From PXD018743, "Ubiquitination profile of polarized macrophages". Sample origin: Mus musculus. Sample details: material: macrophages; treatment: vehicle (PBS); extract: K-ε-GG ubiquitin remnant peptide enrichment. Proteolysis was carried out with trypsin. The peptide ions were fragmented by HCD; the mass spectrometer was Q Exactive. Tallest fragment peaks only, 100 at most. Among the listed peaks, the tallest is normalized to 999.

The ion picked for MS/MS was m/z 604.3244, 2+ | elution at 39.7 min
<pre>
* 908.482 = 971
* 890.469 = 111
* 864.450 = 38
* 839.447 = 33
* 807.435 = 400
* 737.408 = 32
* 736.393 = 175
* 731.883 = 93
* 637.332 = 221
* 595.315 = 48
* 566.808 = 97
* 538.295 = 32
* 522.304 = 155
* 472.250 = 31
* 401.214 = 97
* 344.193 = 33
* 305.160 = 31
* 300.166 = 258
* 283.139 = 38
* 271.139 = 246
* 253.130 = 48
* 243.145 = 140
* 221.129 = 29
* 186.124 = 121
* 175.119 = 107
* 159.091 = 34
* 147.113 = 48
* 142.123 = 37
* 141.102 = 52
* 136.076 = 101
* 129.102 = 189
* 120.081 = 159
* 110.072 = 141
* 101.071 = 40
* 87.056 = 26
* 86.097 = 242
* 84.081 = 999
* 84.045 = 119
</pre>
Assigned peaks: y1 (175.119) | y4 (522.304) | y5 (637.332) | y6 (736.393) | y7 (807.435) | y8 (908.482) | b2 (300.166) | b3 (401.214) | b4 (472.250) | y2-NH3 (305.160) | y8-H2O (890.469) | y9-H2O++ (566.808) | b2-NH3 (283.139) | p-H2O++ (595.315) | internal K[GG]T (344.193) | imm(F) (120.081)
Best candidate: GK[GG]TAVDTVFR
ID confidence: very high
Next best: none found
Modifications: a diglycine remnant of ubiquitin on K2
Chemical formula: C52H86N16O17
Precursor mass error: -1.2 ppm
Explained intensity: 51%
Neutral mass: 1206.634 Da